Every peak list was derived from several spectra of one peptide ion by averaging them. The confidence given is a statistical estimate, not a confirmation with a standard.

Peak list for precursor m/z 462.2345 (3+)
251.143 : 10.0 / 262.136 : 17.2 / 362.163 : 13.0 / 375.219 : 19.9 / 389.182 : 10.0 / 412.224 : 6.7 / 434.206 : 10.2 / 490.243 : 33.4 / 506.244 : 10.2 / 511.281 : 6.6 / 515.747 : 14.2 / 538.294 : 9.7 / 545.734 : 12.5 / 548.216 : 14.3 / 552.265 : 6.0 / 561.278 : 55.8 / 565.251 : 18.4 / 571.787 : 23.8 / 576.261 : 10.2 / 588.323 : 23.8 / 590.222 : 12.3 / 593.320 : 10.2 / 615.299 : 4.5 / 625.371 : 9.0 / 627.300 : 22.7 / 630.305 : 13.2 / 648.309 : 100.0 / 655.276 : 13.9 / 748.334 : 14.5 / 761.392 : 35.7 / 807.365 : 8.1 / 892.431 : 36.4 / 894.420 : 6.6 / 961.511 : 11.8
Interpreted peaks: y2 = 262.14, y3 = 375.22, y4 = 490.24, y5 = 561.28, y6 = 648.31, y7 = 761.39, y8 = 892.43, y10++ = 571.79, y6-H2O = 630.31, y9-H2O++ = 506.24, y11-NH3++ = 627.30, b7-NH3 = 807.37, internal IH = 251.14
Possible peptides: {"NQIHMLSADLDK": 0.99}
Modified residues: none | Elemental formula: C58H97N17O20S | Calculated monoisotopic mass: 1383.6816 Da | Share of listed intensity explained: 62% | Backbone bonds with an ion: 8 of 11

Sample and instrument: This one is from Zea mays. Precursor fragmentation: CID.